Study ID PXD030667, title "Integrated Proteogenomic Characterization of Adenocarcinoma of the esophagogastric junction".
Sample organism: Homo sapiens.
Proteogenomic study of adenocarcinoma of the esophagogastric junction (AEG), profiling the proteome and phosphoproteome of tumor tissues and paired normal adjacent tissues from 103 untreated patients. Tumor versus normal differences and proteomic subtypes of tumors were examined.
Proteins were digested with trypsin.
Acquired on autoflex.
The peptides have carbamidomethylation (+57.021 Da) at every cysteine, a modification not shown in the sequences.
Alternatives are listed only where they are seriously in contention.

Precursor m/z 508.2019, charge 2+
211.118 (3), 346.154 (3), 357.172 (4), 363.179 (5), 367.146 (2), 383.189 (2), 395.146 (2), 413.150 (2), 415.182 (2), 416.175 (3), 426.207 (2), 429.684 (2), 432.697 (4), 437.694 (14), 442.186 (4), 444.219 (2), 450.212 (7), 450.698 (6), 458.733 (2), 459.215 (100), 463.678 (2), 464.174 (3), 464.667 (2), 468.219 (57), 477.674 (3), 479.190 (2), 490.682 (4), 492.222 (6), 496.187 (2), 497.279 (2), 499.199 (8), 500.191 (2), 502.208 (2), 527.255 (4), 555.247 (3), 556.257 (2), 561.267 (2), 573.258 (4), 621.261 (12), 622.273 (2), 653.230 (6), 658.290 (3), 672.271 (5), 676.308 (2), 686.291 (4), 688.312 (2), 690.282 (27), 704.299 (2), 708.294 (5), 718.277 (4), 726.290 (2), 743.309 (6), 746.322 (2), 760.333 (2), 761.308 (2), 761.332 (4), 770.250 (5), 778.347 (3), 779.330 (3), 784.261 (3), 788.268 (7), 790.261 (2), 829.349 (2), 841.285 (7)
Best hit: ARS(+79.97)EEMGR
Assignment confidence: very strong
Molecular formula: C35H63N14O17PS
Calculated monoisotopic mass: 1014.3954 Da
Error: -6.0 ppm
Intensity explained: 54%
Species: Homo sapiens
Measured neutral mass: 1014.389 Da
Order taken from the database: A1-R2
Explained peaks:
y(3) 363.179
y(4) 492.222
y(5) 621.261
y(6) 788.268
b(3) 395.146
b(5) 653.230
b(6) 784.261
b(7) 841.285
y(3)-NH3 346.154
y(6)-H3PO4 690.282
y(6)-H2O 770.250
y(7)-H2O++ 463.678
y(7)-NH3++ 464.174
b(2)-NH3 211.118
b(4)-H3PO4 426.207
b(5)-H3PO4 555.247
b(6)-H3PO4 686.291
b(7)-H3PO4 743.309
a(3) 367.146
precursor-H3PO4++ 459.215
precursor-H2O++ 499.199